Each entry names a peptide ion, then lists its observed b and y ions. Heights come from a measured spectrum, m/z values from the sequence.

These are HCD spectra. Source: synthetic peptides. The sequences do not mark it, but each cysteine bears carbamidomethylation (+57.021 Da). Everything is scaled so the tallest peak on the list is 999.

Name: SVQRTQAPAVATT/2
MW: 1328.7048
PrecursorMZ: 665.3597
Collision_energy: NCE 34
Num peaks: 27
120.066 192 y1
187.108 129 b2
221.113 629 y2
292.150 52 y3
315.166 30 b3
350.690 33 b6^2+
386.209 235 b7^2+
391.219 29 y4
434.735 498 b8^2+
470.254 659 b9^2+
471.267 105 b4
519.788 272 b10^2+
555.307 83 b11^2+
559.309 105 y6
572.309 56 y11^2+
572.315 56 b5
605.831 22 b12^2+
630.346 23 y7
700.374 271 b6
771.411 905 b7
868.464 27 b8
939.501 999 b9
1015.553 23 y10
1038.569 586 b10
1109.606 456 b11
1143.612 17 y11
1210.654 7 b12

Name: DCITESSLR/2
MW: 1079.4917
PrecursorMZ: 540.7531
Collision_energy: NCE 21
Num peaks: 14
175.119 25 y1
276.065 704 b2
288.203 23 y2
375.235 48 y3
389.149 237 b3
403.224 18 y7^2+
462.267 181 y4
483.240 52 y8^2+
490.197 106 b4
591.310 211 y5
619.239 21 b5
692.357 999 y6
706.271 14 b6
805.441 625 y7

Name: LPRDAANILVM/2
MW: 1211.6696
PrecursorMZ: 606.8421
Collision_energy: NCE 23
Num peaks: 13
150.058 108 y1
249.127 374 y2
362.211 56 y3
369.698 81 b7^2+
426.240 790 b8^2+
475.295 15 y4
482.782 999 b9^2+
532.317 666 b10^2+
624.346 24 b6
738.389 117 b7
851.473 482 b8
964.557 819 b9
1063.626 77 b10

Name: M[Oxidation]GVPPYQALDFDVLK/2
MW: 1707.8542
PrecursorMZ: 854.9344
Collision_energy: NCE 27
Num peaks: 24
147.113 10 y1
205.064 132 b2
260.197 17 y2
304.133 386 b3
359.265 12 y3
401.185 8 b4
474.292 4 y4
606.319 1 y10^2+
621.361 17 y5
654.845 20 y11^2+
661.301 5 b6
703.372 999 y12^2+
736.388 9 y6
752.906 6 y13^2+
789.360 9 b7
849.472 8 y7
860.397 1 b8
920.509 19 y8
973.481 2 b9
1048.567 15 y9
1211.631 14 y10
1308.683 37 y11
1405.736 508 y12
1449.672 1 b13

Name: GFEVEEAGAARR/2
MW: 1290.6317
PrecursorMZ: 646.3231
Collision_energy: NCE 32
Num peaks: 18
175.119 801 y1
205.097 728 b2
301.180 388 y6^2+
334.140 905 b3
365.701 516 y7^2+
430.223 180 y8^2+
433.208 180 b4
479.757 999 y9^2+
530.316 202 y5
544.278 351 y10^2+
562.251 140 b5
601.353 487 y6
617.812 169 y11^2+
691.293 47 b6
730.395 223 y7
859.438 343 y8
958.506 135 y9
1117.527 407 b11

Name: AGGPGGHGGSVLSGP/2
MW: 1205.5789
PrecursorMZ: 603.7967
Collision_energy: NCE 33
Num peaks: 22
116.071 999 y1
129.066 7 b2
173.092 957 y2
186.087 7 b3
260.124 310 y3
340.162 7 b5
373.208 44 y4
397.183 12 b6
417.696 24 b11^2+
474.238 20 b12^2+
511.257 10 y12^2+
517.754 19 b13^2+
534.242 122 b7
546.265 20 b14^2+
591.263 44 b8
648.285 45 b9
735.317 111 b10
834.385 324 b11
947.469 450 b12
1021.506 10 y12
1034.501 227 b13
1091.523 157 b14